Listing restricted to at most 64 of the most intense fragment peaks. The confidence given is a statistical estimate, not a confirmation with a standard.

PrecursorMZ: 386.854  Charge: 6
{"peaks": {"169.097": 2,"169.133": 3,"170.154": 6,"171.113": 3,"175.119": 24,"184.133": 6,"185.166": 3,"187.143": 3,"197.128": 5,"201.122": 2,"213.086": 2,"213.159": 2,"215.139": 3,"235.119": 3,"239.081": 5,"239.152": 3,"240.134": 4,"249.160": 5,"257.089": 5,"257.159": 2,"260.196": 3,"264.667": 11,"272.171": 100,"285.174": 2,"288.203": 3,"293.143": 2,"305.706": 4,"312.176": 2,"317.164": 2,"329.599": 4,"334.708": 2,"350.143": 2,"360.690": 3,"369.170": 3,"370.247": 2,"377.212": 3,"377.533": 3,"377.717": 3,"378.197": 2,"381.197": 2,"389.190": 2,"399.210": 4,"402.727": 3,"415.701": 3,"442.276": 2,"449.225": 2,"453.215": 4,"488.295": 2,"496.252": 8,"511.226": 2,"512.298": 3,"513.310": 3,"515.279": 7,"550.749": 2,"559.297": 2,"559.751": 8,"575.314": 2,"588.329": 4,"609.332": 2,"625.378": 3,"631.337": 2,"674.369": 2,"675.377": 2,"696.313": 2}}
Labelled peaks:
b2	169.097
y1	175.119
y2	312.176
y5++	317.164
y3-H2O	381.197
y7++	389.190
y3	399.210
y9++	511.226
y10-H2O++	550.749
y10++	559.751
b6	696.313
Proposed peptide: APHDFQFVQKPDESGPHSHR
Est. probability: 0.90
Molecular formula: C102H146N32O31 | Calculated mass: 2315.0832 Da | Cleavages seen: 9 of 19 | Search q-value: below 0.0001 | Protein match: Dipeptidyl peptidase 9 (Dpp9, Q8BVG4) | Location: 51-70 | Residues the ladder does not order: A1-P2, H3-Q6, F7-K10, D12-E13, S14-G15, P16-H17

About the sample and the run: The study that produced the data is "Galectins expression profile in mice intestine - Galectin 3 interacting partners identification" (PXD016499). Origin (species): Mus musculus. The proteins had been digested by trypsin. The spectra were recorded with HCD fragmentation.